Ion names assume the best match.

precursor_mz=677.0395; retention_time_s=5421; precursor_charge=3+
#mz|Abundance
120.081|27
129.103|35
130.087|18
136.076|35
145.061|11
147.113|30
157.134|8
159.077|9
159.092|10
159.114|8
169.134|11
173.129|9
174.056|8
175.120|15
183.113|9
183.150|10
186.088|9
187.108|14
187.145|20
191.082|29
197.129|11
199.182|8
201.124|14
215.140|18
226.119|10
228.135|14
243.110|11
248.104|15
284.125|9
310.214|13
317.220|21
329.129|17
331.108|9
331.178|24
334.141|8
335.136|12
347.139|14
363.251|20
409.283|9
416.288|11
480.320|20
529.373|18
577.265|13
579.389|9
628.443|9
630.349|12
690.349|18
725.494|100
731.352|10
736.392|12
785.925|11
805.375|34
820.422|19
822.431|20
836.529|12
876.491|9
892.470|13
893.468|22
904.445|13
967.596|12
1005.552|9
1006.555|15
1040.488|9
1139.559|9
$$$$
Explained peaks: y(1) +K (147.113); y(3) +AV (317.220); y(3)^2+ (159.114); y(4) +V (416.288); y(5) +L (529.373); y(6) +V (628.443); y(7) +P (725.494); y(7)^2+ (363.251); y(9) +NQ (967.596); b(5) (577.265); b(6) +L (690.349); b(7) +D (805.375); b(8) +V (904.445); b(17)^2+ (892.470); y(1)-H2O (129.103); y(1)-NH3 (130.087); y(8)-NH3 (836.529); b(2)-H2O (226.119); PVL internal (310.214); DFA internal (334.141); PVLV internal (409.283); PVLVA internal (480.320); PVLVAV internal (579.389); imm F (120.081)
Best match: DKDFALDVSANQPVLVAVK [near certain]
Modified residues: none
Chemical formula: C91H149N23O29
Calculated mass: 2028.0892 Da
Mass error: +3.7 ppm
Intensity explained: 47%
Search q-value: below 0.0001
Species: Homo sapiens
Residues whose order the peaks leave open: D1-A5, S9-A10, N11-Q12

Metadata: The sample material stems from Homo sapiens. Recorded for this sample: strain: A375 melanoma cell line; material: cells; extract: streptavidin enrichment of biotinylated proteins. Protease for the digest: trypsin. Instrument: Q Exactive; fragmentation: HCD.